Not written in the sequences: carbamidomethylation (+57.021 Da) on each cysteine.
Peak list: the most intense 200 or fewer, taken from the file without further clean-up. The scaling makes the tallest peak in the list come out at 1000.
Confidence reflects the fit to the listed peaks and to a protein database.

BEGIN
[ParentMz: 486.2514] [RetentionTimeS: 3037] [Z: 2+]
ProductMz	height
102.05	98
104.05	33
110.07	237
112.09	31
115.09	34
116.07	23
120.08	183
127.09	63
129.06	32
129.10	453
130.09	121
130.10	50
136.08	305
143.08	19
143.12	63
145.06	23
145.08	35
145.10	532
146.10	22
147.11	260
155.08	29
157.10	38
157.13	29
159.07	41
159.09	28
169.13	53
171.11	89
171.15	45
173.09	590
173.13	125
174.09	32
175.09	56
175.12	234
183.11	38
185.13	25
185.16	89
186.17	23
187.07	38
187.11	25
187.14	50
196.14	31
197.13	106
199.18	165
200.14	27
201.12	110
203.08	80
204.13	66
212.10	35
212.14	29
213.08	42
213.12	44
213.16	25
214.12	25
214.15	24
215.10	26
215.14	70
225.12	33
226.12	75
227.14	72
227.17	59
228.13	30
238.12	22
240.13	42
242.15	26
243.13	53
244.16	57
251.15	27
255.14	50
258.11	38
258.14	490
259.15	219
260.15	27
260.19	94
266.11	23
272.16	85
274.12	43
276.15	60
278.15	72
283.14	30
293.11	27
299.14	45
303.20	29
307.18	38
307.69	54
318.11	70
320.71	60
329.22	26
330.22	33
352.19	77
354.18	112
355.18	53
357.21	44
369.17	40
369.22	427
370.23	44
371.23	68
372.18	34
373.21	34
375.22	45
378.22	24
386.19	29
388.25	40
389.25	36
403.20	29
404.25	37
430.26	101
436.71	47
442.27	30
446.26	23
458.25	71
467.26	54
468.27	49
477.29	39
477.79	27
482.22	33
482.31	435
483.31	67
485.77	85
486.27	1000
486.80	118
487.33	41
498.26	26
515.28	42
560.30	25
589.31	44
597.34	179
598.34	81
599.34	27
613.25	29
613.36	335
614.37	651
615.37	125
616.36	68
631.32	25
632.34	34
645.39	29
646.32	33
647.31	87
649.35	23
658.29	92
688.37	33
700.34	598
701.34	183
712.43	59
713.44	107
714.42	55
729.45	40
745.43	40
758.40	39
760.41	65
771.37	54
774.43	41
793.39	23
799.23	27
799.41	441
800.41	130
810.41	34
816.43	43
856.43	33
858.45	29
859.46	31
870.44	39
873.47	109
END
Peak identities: 175.12 is y(1) +R, 369.22 is y(3) +PP, 498.26 is y(4) +E, 658.29 is y(5) +C, 771.37 is y(6) +L, 386.19 is y(6)^2, 201.12 is b(2) +SL, 700.34 is b(6), 255.14 is y(2)-NH3, 352.19 is y(3)-NH3, 183.11 is b(2)-H2O, 173.13 is a(2), 102.05 is E immonium, 112.09 is R-NH3 immonium, 370.23 is y(3) M+1, 701.34 is b(6) M+1
Peptide matches:
- SLLCEPPR 0.95
Elemental formula: C41H70N12O13S
Calculated mass: 970.4906 Da
Mass error: -2.4 ppm
Intensity explained: 15%
Precursor neutral mass: 970.488 Da
Stretches of unproven order: S1-L2
Another precursor seems to contribute: SGLVPQQIK (2+), giving 145.06 is b(2), 147.11 is y(1), 258.14 is b(3), 260.19 is y(2), 357.21 is b(4), 388.25 is y(3), 613.36 is y(5)

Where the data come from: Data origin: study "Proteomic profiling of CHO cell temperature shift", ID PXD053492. Sample organism: Cricetulus griseus. Recorded for this sample: strain: CHO-K1 (monoclonal antibody producing); material: cells; medium: SFM-II; treatment: temperature shift to 31 °C. The digest was prepared with trypsin. Instrument: Orbitrap Eclipse (fragmentation by HCD).